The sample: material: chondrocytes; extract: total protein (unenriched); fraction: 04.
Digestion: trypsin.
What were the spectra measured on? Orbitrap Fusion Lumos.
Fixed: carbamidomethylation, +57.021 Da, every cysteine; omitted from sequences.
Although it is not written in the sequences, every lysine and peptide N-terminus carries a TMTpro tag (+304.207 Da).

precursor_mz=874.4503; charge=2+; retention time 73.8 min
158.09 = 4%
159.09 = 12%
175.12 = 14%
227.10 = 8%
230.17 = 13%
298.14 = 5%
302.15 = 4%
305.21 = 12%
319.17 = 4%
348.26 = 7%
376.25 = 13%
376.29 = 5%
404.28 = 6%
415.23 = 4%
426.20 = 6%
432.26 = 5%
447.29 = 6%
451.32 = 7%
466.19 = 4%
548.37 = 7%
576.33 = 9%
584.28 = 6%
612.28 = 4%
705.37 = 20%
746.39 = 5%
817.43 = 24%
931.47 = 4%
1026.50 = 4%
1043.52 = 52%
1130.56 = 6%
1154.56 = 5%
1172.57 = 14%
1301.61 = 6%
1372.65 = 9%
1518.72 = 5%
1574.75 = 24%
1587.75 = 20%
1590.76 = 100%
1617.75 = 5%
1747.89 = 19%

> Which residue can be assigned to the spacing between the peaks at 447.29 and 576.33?
A difference of 129.04 is observed; it matches glutamate (E), residue mass 129.04.

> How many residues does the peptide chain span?
14 residues long.

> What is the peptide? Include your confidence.
1. AAEEPEAGAWLGSR: 99%

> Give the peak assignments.
158.09	y1-NH3+
159.09	imm(W)
175.12	y1+
227.10	int(EP)
298.14	int(PEA)
302.15	y3-NH3+
305.21	intact tag
319.17	y3+
348.26	a1+
376.25	b1+
415.23	y4-NH3+
426.20	int(PEAGA)
432.26	y4+
447.29	b2+
576.33	b3+
612.28	int(PEAGAW)
705.37	b4+
746.39	y7+
817.43	y8+
931.47	b6+
1026.50	y10-NH3+
1043.52	y10+
1130.56	b9+
1154.56	y11-H2O+
1172.57	y11+
1301.61	y12+
1372.65	y13+
1747.89	precursor+

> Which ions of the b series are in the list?
b1, b2, b3, b4, b6 and b9.

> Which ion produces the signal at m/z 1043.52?
The peak at m/z 1043.52 belongs to y10+, i.e. the last 10 residues (PEAGAWLGSR), charge 1+.